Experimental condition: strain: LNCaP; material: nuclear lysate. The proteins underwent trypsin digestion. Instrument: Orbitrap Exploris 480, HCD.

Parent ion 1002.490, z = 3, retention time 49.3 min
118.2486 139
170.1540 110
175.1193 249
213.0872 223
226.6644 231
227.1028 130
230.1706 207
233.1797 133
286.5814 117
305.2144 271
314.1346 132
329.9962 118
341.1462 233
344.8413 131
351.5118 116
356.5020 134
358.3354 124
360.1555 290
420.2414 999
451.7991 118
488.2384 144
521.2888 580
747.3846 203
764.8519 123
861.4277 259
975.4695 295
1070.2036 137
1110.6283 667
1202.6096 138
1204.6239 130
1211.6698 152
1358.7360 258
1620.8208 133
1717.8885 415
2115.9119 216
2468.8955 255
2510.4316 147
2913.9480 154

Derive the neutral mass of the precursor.
3004.448 Da, found by subtracting 1.00728 from the m/z and multiplying the difference by 3.

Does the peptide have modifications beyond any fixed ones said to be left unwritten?
Modified: yes (a TMTpro tag on the N-terminus and a TMTpro tag on K19).

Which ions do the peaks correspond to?
175.1193	y1
213.0872	int PD
227.1028	int PE
305.2144	tag ion
314.1346	int PDT
341.1462	int PEN
360.1555	int PFD
420.2414	b1
521.2888	b2
747.3846	b4
861.4277	b5
975.4695	b6
1110.6283	y6
1211.6698	y7
1358.7360	y8
1620.8208	y10
1717.8885	y11

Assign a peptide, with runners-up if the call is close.
[+304.2071]-DTPENNPDTPFDFTPENYK[+304.2071]R
Estimated confidence: high

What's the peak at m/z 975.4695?
The ion b6 gives the peak at m/z 975.4695; it corresponds to the first 6 residues (DTPENN), charge 1+.

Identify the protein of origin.
NADH dehydrogenase [ubiquinone] flavoprotein 2, mitochondrial (NDUFV2, P19404), residues 43 to 62.

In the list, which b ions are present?
b1, b2, b4, b5 and b6.